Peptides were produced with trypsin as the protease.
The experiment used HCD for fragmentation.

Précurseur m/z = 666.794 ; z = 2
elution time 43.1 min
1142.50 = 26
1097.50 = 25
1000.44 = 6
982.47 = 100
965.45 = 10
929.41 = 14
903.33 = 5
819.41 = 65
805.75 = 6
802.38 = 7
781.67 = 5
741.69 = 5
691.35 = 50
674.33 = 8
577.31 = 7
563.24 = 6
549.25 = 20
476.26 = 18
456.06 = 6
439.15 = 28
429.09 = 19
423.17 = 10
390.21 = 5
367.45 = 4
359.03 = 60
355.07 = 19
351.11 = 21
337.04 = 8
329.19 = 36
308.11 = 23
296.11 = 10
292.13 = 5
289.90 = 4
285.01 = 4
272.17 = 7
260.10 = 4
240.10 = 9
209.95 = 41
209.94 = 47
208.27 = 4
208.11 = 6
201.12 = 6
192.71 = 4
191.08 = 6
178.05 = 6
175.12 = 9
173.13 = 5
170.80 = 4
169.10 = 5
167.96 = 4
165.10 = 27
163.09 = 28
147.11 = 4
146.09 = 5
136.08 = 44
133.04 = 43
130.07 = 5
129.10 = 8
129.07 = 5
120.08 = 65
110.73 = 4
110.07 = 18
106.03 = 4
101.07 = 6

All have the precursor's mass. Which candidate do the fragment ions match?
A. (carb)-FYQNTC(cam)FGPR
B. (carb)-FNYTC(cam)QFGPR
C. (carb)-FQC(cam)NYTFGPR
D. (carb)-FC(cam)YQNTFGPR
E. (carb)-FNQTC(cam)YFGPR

D fits best.

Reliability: very high
Peak labels: 175.12 [y1] | 272.17 [y2] | 329.19 [y3] | 476.26 [y4] | 577.31 [y5] | 691.35 [y6] | 819.41 [y7] | 982.47 [y8] | 1142.50 [y9] | 191.08 [b1] | 351.11 [b2] | 674.33 [y6-NH3] | 802.38 [y7-NH3] | 965.45 [y8-NH3] | 563.24 [y9-NH3 2+] | 163.09 [a1] | 292.13 [internal-YQ] | 101.07 [immonium Q] | 120.08 [immonium F] | 133.04 [immonium C(cam)] | 136.08 [immonium Y]